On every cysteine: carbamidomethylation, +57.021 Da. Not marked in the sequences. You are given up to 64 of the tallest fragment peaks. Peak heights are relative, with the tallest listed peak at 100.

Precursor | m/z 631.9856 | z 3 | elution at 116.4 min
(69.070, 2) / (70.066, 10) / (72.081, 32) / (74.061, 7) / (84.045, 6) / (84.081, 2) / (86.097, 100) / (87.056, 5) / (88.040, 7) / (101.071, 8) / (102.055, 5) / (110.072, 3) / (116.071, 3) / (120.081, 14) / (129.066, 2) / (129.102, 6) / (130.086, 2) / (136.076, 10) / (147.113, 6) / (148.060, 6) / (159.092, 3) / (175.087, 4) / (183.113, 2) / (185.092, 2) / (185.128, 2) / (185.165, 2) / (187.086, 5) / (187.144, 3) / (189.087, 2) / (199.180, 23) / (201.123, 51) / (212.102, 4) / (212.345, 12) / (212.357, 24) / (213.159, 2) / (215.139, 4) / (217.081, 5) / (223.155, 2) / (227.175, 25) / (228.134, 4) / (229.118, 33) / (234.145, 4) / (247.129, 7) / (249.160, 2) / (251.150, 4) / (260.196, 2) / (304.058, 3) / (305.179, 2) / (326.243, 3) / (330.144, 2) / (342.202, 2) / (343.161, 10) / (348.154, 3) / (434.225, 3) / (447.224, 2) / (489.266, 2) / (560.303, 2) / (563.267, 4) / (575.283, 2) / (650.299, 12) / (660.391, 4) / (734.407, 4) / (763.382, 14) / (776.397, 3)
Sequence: DINPSYVQTILSEEASK
Est. probability: 0.99
Elemental formula: C82H132N20O31
Calculated monoisotopic mass: 1892.9367 Da
Precursor mass error: -0.9 ppm
Intensity explained: 78%
Protein match: Malate synthase (CNAG_05653, J9W232)
Protein positions: 469-485
Observed mass: 1892.935 Da
Order taken from the database: D1-I2, P4-I10
Marked peaks: y1 147.113 | y1++ 74.061 | y2 234.145 | y3 305.179 | y4 434.225 | y5 563.267 | y6 650.299 | y7 763.382 | y14++ 776.397 | b2 229.118 | b3 343.161 | y1-H2O 129.102 | y1-NH3 130.086 | a1 88.040 | a2 201.123 | int. PS 185.092 | int. TI-CO 187.144 | int. SE-CO 189.087 | int. IL-CO 199.180 | int. NP 212.102 | int. TI 215.139 | int. SE 217.081 | int. IL 227.175 | int. IN 228.134 | int. PSY-H2O 330.144 | int. PSY 348.154 | int. PSYV 447.224 | int. PSYVQ 575.283 | P immonium 70.066 | V immonium 72.081 | E-H2O immonium 84.045 | K-NH3 immonium 84.081 | L/I immonium 86.097 | N immonium 87.056 | Q immonium 101.071 | E immonium 102.055 | Y immonium 136.076

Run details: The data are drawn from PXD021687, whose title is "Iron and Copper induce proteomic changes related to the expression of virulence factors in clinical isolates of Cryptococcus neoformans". The sample was prepared from Cryptococcus neoformans VNI. Experimental condition: strain: clinical isolate 2807 (VNI); material: cytoplasmic protein extract of yeast cells; medium: minimal medium. Digestion was done with trypsin. The instrument used was Q Exactive HF.